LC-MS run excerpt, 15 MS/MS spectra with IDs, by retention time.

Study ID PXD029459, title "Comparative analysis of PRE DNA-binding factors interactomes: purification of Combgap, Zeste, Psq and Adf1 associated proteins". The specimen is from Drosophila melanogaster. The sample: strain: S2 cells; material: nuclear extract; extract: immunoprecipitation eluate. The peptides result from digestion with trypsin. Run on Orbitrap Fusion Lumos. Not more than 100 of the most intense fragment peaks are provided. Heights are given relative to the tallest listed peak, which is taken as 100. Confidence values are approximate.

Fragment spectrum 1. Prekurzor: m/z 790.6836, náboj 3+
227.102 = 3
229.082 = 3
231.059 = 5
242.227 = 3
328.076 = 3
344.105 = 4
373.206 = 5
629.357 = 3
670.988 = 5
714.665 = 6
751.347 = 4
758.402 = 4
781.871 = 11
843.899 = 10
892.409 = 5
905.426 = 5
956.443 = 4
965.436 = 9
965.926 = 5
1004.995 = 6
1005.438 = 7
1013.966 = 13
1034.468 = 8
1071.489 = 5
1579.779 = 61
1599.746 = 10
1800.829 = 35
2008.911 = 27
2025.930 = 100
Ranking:
1. [Acetyl]-ADDPENSVDRPTDDGDAGKPEK: 0.90
Calculated monoisotopic mass: 2369.0255 Da
Explained intensity: 38%
Bond coverage: 8 of 21
Identified fragments: b2 = 229.082; b3 = 344.105; y3 = 373.206; y6 = 629.357; y16(2+) = 843.899; y17-NH3(2+) = 892.409; y18-H2O(2+) = 956.443; y18(2+) = 965.436; y19-NH3(2+) = 1005.438; y19(2+) = 1013.966; y20(2+) = 1071.489; y15 = 1599.746; y17 = 1800.829; y19-H2O = 2008.911

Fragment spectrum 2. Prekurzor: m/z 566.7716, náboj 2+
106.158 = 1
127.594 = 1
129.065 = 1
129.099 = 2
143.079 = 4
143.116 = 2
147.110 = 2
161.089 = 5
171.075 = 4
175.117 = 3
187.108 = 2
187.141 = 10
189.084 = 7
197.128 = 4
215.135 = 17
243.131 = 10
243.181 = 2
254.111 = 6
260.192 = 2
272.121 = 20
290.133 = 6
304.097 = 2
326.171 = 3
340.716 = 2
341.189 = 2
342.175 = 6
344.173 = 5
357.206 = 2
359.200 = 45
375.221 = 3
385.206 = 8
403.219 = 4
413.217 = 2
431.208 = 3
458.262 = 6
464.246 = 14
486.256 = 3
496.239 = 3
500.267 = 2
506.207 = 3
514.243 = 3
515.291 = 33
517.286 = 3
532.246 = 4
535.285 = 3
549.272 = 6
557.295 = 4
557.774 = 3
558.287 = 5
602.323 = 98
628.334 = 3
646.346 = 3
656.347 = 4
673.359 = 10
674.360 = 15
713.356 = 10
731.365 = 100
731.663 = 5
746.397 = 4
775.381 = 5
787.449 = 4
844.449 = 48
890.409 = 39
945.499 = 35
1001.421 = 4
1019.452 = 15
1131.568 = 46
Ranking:
1. LEDEEQELK: 0.90
Calculated monoisotopic mass: 1131.5295 Da
Explained intensity: 14%
Bond coverage: 6 of 8
Identified fragments: y1 = 147.110; a2 = 215.135; b2 = 243.131; y2 = 260.192; y4-NH3 = 500.267; precursor-H2O(2+) = 557.774; y5-H2O = 628.334; y5 = 646.346; y6 = 775.381; y7 = 890.409; y8 = 1019.452

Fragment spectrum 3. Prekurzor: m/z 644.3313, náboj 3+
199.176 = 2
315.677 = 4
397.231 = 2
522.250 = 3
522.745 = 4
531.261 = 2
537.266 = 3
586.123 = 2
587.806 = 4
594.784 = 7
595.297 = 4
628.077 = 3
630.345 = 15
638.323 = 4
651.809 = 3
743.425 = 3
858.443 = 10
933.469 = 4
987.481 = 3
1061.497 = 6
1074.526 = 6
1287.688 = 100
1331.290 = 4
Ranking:
1. KKEPVGAM[Oxidation]SEDLPADVTK: 0.90
Calculated monoisotopic mass: 1929.9717 Da
Explained intensity: 28%
Bond coverage: 5 of 17
Identified fragments: y6(2+) = 315.677; b10(2+) = 537.266; b11(2+) = 594.784; y6 = 630.345; precursor-H2O(3+) = 638.323; y7 = 743.425; y8 = 858.443; y9 = 987.481; y10 = 1074.526

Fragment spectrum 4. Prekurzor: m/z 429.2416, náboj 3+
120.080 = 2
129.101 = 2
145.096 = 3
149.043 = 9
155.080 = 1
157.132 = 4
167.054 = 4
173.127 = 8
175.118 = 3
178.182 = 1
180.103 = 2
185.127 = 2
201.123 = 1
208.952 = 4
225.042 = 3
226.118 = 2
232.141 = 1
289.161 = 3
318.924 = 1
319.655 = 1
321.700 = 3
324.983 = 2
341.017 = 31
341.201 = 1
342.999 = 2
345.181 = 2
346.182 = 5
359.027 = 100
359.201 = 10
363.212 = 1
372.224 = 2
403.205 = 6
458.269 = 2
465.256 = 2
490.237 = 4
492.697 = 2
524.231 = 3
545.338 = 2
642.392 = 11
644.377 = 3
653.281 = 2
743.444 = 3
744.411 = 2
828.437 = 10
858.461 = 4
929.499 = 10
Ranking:
1. ATAIADTPELKR: 0.99
Calculated monoisotopic mass: 1284.7038 Da
Explained intensity: 17%
Bond coverage: 6 of 11
Identified fragments: a2 = 145.096; b2-H2O = 155.080; y1 = 175.118; b3-H2O = 226.118; y5(2+) = 321.700; y6-H2O(2+) = 363.212; y6(2+) = 372.224; y8(2+) = 465.256; y4 = 545.338; y5 = 642.392; y6 = 743.444; y7 = 858.461; y8 = 929.499

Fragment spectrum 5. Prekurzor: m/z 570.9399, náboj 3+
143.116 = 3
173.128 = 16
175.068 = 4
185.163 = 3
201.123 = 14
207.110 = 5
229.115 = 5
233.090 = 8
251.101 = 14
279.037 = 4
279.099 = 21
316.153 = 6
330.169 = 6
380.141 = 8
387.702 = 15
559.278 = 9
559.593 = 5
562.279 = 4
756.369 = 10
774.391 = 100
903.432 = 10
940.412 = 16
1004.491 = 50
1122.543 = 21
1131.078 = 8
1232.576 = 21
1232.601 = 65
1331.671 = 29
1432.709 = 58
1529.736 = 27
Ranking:
1. YDTVDITEPGKESEK: 0.90
Calculated monoisotopic mass: 1709.7996 Da
Explained intensity: 77%
Bond coverage: 6 of 14
Identified fragments: int(TV-CO) = 173.128; int(TV) = 201.123; a2 = 251.101; b2 = 279.099; y6-H2O(2+) = 330.169; b3 = 380.141; y7(2+) = 387.702; y7 = 774.391; y8 = 903.432; y9 = 1004.491; y11 = 1232.601; y12 = 1331.671; y13 = 1432.709; y14-H2O = 1529.736

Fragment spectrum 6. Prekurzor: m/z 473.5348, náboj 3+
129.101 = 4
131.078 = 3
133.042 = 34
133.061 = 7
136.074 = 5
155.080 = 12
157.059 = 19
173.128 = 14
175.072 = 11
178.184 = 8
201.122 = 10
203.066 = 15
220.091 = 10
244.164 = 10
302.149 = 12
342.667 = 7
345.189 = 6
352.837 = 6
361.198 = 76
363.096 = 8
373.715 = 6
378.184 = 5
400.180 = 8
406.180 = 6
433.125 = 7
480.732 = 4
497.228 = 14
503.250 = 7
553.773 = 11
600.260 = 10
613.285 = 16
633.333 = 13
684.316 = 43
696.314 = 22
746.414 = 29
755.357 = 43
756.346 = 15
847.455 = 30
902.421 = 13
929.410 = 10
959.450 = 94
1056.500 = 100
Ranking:
1. SDC[Carbamidomethyl]PGFAAHDWR: 0.99
Calculated monoisotopic mass: 1417.5833 Da
Explained intensity: 65%
Bond coverage: 8 of 11
Identified fragments: imm C(cam) = 133.042; int(PG) = 155.080; a2 = 175.072; b2 = 203.066; int(PGF) = 302.149; y5(2+) = 342.667; y9(3+) = 352.837; y2 = 361.198; b3 = 363.096; y6(2+) = 378.184; y10(3+) = 406.180; y10-NH3(2+) = 600.260; y4 = 613.285; y5 = 684.316; y6 = 755.357; y7 = 902.421; y8 = 959.450; y9 = 1056.500

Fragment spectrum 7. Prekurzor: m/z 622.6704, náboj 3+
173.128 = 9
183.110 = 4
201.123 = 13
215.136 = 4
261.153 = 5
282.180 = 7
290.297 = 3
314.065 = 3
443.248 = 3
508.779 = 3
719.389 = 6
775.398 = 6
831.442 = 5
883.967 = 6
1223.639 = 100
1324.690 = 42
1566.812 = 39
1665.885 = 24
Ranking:
1. VTVEITPGTHASELAVNK: 0.90
Calculated monoisotopic mass: 1864.9894 Da
Explained intensity: 93%
Bond coverage: 7 of 17
Identified fragments: a2 = 173.128; b2-H2O = 183.110; b2 = 201.123; y2 = 261.153; b3-H2O = 282.180; int(TVEI) = 443.248; y14(2+) = 719.389; y15-NH3(2+) = 775.398; y17(2+) = 883.967; y12 = 1223.639; y13 = 1324.690; y15 = 1566.812; y16 = 1665.885

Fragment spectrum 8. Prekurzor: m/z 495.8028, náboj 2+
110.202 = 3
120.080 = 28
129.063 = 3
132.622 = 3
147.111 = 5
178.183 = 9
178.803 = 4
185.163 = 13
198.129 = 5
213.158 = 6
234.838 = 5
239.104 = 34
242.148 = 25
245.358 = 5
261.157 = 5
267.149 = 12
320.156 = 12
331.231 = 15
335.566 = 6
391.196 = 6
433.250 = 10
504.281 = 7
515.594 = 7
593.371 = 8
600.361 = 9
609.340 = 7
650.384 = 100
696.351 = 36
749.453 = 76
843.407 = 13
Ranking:
1. GAIVGYVLAK: 0.99
Calculated monoisotopic mass: 989.5910 Da
Explained intensity: 55%
Bond coverage: 6 of 9
Identified fragments: b2 = 129.063; y1 = 147.111; int(IV-CO) = 185.163; int(IV) = 213.158; b3 = 242.148; int(VGY) = 320.156; y3 = 331.231; y5 = 593.371; y6 = 650.384; y7 = 749.453

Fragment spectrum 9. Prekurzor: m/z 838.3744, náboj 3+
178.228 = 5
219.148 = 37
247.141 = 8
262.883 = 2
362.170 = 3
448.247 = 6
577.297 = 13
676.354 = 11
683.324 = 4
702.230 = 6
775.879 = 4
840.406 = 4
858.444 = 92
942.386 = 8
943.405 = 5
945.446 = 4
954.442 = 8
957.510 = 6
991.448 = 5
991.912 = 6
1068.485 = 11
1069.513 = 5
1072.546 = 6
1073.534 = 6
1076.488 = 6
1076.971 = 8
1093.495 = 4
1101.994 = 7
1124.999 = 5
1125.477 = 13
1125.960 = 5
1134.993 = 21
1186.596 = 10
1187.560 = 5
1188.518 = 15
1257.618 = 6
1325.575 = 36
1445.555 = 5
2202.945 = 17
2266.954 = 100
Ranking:
1. FVDGLM[Oxidation]IHSGDPC[Carbamidomethyl]NDYVETATR: 0.90
Calculated monoisotopic mass: 2512.0999 Da
Explained intensity: 54%
Bond coverage: 8 of 21
Identified fragments: a2 = 219.148; b2 = 247.141; b3 = 362.170; y4 = 448.247; y5 = 577.297; y6 = 676.354; y8 = 954.442; y9 = 1068.485; y19(2+) = 1076.488; y20-NH3(2+) = 1125.477; b11 = 1188.518; y11 = 1325.575; y20-CH4SO = 2202.945; y20 = 2266.954

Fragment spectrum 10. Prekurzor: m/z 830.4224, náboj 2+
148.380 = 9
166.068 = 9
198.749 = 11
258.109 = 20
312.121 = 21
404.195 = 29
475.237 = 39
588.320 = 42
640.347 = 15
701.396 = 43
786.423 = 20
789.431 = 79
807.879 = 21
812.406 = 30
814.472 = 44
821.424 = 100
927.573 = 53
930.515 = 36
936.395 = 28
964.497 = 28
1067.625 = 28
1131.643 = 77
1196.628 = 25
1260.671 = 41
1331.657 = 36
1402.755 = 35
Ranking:
1. QEAAEGM[Oxidation]LIILAGGDR: 0.90
Calculated monoisotopic mass: 1658.8298 Da
Explained intensity: 62%
Bond coverage: 9 of 15
Identified fragments: b2 = 258.109; b3-NH3 = 312.121; y4 = 404.195; y5 = 475.237; y6 = 588.320; y7 = 701.396; y8 = 814.472; precursor-H2O(2+) = 821.424; y9 = 927.573; y11-CH4SO = 1067.625; y11 = 1131.643; y12 = 1260.671; y14 = 1402.755

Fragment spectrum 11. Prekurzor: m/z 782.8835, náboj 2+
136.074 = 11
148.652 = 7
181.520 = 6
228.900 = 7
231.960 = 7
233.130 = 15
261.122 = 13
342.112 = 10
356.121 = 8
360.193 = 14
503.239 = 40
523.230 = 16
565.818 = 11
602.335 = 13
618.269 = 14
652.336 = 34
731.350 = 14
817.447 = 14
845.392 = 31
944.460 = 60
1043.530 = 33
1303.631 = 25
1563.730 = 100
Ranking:
1. FNPYVVNLDPAC[Carbamidomethyl]R: 0.99
Calculated monoisotopic mass: 1563.7504 Da
Explained intensity: 49%
Bond coverage: 6 of 12
Identified fragments: imm Y = 136.074; int(PY-CO) = 233.130; int(PY) = 261.122; int(PYV) = 360.193; y4 = 503.239; y5 = 618.269; y6 = 731.350; y7 = 845.392; y8 = 944.460; y9 = 1043.530

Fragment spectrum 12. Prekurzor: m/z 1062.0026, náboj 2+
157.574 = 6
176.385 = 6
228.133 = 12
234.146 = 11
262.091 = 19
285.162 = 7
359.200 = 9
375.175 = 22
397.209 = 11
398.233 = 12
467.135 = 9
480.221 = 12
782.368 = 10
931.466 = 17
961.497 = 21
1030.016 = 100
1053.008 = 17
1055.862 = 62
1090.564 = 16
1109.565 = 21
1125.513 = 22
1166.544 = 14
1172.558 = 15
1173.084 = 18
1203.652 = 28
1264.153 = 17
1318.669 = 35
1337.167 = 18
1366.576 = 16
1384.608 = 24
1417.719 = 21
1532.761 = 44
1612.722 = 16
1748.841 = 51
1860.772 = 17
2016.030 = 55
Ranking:
1. M[Oxidation]NLSEDVDLEEFVARPDK: 0.90
Calculated monoisotopic mass: 2121.9889 Da
Explained intensity: 36%
Bond coverage: 8 of 17
Identified fragments: b2 = 262.091; b3 = 375.175; y16(2+) = 931.466; y8 = 961.497; precursor-H2O(2+) = 1053.008; y9 = 1090.564; y10 = 1203.652; y11 = 1318.669; y12 = 1417.719; y13 = 1532.761; y15 = 1748.841

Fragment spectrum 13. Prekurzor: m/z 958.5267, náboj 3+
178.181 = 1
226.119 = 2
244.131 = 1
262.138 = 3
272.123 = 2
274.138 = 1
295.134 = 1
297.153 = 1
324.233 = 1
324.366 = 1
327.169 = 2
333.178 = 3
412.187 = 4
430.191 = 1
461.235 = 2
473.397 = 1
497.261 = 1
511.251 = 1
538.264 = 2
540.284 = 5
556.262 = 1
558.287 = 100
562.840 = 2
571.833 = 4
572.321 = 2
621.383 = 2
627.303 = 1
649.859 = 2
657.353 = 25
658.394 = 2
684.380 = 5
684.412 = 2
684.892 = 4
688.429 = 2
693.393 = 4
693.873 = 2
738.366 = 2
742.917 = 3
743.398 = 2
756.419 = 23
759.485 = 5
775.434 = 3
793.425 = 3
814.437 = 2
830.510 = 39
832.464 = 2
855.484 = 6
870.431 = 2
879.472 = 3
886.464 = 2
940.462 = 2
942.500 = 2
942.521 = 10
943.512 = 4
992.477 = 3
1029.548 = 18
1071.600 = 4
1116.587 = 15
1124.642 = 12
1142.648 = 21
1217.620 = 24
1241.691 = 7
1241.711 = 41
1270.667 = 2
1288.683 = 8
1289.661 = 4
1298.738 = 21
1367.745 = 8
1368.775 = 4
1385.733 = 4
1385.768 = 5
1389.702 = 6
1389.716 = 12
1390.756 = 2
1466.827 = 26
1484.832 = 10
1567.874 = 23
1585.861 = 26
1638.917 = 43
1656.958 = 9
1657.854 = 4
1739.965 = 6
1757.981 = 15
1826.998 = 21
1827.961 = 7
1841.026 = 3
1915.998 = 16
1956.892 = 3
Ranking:
1. LPLPPGLAAPGSAVGSVTATSSSVVVPGAADK: 0.95
Calculated monoisotopic mass: 2872.5546 Da
Explained intensity: 81%
Bond coverage: 22 of 31
Identified fragments: int(APG) = 226.119; y2-H2O = 244.131; y2 = 262.138; int(TAT) = 274.138; int(AAPG) = 297.153; b3 = 324.233; y3 = 333.178; y5 = 461.235; y6-H2O = 540.284; y6 = 558.287; y7 = 657.353; b7 = 688.429; y8 = 756.419; b8 = 759.485; b9 = 830.510; y9 = 855.484; y10 = 942.521; y11 = 1029.548; b12 = 1071.600; y12 = 1116.587; b13-H2O = 1124.642; b13 = 1142.648; y13 = 1217.620; b14 = 1241.711; y14-H2O = 1270.667; y14 = 1288.683; b15 = 1298.738; b16-H2O = 1367.745; b16 = 1385.768; y15 = 1389.716; b17-H2O = 1466.827; b17 = 1484.832; b18-H2O = 1567.874; b18 = 1585.861; b19-H2O = 1638.917; b19 = 1656.958; b20-H2O = 1739.965; b20 = 1757.981; b21-H2O = 1826.998

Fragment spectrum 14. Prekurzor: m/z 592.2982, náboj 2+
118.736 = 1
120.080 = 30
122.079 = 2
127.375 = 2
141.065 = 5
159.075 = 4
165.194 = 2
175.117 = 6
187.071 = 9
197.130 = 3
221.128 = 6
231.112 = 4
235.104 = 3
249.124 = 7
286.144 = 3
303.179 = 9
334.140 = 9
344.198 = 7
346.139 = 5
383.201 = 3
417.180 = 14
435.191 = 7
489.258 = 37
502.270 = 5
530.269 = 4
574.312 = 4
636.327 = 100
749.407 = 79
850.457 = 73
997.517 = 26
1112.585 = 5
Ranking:
1. ADFTLFWQR: 0.99
Calculated monoisotopic mass: 1182.5822 Da
Explained intensity: 89%
Bond coverage: 7 of 8
Identified fragments: imm F = 120.080; a2 = 159.075; y1 = 175.117; b2 = 187.071; int(FT-CO) = 221.128; int(FT-H2O) = 231.112; int(FT) = 249.124; y2 = 303.179; b3 = 334.140; b4-H2O = 417.180; b4 = 435.191; y3 = 489.258; b5-H2O = 530.269; y4 = 636.327; y5 = 749.407; y6 = 850.457; y7 = 997.517

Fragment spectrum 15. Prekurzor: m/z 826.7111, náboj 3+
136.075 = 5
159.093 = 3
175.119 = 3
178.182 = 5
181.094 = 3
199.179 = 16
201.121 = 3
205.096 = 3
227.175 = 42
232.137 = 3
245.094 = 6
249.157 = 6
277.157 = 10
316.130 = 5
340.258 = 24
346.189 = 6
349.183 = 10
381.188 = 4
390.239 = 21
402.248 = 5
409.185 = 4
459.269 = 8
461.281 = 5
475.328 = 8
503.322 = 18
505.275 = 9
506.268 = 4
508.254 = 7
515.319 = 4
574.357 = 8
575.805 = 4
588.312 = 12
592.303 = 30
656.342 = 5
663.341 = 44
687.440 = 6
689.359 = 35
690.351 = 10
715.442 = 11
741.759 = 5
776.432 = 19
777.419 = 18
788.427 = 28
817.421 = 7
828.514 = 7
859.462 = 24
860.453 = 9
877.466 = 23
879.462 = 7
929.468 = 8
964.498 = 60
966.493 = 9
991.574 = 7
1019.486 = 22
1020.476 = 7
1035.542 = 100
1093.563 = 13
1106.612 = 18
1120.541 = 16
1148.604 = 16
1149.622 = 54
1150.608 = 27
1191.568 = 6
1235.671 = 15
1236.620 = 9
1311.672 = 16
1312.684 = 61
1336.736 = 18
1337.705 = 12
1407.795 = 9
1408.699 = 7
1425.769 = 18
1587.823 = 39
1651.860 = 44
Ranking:
1. GFGFVC[Carbamidomethyl]FNAASEATC[Carbamidomethyl]AVTELNGR: 0.99
Calculated monoisotopic mass: 2477.1104 Da
Explained intensity: 15%
Bond coverage: 14 of 22
Identified fragments: y1 = 175.119; b2 = 205.096; y2 = 232.137; y3 = 346.189; b4 = 409.185; y4 = 459.269; b5 = 508.254; y5 = 588.312; y6 = 689.359; y7 = 788.427; y8 = 859.462; y9 = 1019.486; y10 = 1120.541; y11 = 1191.568